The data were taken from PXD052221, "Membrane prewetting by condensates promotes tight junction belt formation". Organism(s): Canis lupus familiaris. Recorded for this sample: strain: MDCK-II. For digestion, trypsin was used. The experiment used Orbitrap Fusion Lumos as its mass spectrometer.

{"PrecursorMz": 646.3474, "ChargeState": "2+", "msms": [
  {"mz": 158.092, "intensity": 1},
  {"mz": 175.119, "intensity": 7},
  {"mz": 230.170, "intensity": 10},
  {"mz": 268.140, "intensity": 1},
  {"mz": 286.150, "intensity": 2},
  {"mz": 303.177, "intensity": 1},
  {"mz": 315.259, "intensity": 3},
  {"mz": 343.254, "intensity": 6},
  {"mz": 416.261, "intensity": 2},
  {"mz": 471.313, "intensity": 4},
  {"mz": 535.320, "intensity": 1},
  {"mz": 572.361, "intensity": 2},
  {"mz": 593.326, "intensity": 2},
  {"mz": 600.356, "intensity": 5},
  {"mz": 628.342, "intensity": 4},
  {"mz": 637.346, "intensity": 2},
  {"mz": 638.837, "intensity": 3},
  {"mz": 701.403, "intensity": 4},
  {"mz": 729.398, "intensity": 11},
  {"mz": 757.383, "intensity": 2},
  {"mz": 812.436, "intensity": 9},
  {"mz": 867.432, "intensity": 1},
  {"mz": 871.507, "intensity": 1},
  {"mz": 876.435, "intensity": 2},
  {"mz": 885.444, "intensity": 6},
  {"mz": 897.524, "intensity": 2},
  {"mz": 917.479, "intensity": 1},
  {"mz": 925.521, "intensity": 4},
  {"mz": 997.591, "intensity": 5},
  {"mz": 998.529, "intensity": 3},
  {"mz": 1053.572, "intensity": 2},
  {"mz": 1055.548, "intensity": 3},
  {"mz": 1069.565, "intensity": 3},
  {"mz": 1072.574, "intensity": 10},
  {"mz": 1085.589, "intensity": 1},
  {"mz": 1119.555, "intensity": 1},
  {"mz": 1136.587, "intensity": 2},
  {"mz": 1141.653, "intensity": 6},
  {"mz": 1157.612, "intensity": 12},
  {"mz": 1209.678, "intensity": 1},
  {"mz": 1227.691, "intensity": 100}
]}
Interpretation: [TMT6plex]-LQEEM[Oxidation]LQR, probability 99%
Formula: C51[13C]4H95N14[15N]O18S
Mass error: -0.2 ppm
Share of listed intensity explained: 35%
Neutral mass: 1290.680 Da
Order not shown by the fragments: none
Ions assigned: y1-NH3 = 158.092, y1 = 175.119, intact tag = 230.170, y2-NH3 = 286.150, y2 = 303.177, a1 = 315.259, b1 = 343.254, y3 = 416.261, b2 = 471.313, a3 = 572.361, b3 = 600.356, y5-CH4SO = 628.342, precursor-H2O²⁺ = 637.346, a4 = 701.403, b4 = 729.398, y6-CH4SO = 757.383, b5-CH4SO = 812.436, b5 = 876.435, y7-CH4SO = 885.444, b6-CH4SO = 925.521, b7-CH4SO = 1053.572